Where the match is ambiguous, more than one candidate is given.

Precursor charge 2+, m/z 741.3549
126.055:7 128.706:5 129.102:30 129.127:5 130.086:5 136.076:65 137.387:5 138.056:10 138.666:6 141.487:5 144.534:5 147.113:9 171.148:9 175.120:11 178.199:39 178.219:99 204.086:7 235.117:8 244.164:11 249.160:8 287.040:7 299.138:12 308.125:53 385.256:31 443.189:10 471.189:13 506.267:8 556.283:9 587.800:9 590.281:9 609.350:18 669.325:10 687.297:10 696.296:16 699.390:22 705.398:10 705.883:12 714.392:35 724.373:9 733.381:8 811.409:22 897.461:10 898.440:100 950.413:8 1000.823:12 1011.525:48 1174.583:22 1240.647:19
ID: SGYYLSSN[Deamidated]SHPLR - 99%
Modified residues: deamidation on N8
Precursor error: +0.4 ppm
Intensity explained: 47%
Bond coverage: 9 of 12
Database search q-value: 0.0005
Precursor neutral mass: 1480.695 Da
Order not shown by the fragments: S1-G2, S9-H10, P11-L12
Ions assigned: 136.08 immonium Y, 175.12 y1, 235.12 internal HP, 308.13 b3, 385.26 y3, 471.19 b4, 506.27 y9^2+, 587.80 y10^2+, 609.35 y5, 669.33 y11^2+, 724.37 y6, 811.41 y7, 898.44 y8, 1011.53 y9, 1174.58 y10

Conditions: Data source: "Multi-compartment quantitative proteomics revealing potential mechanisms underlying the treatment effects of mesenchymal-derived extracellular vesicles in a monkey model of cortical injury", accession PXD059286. Species of origin: Macaca mulatta. Sample conditions: material: depleted plasma; health: cortical injury of primary motor cortex; time: 14 days after injury (before second infusion). Proteins were subjected to digestion with trypsin. Acquisition details: instrument Orbitrap Fusion Lumos, fragmentation HCD.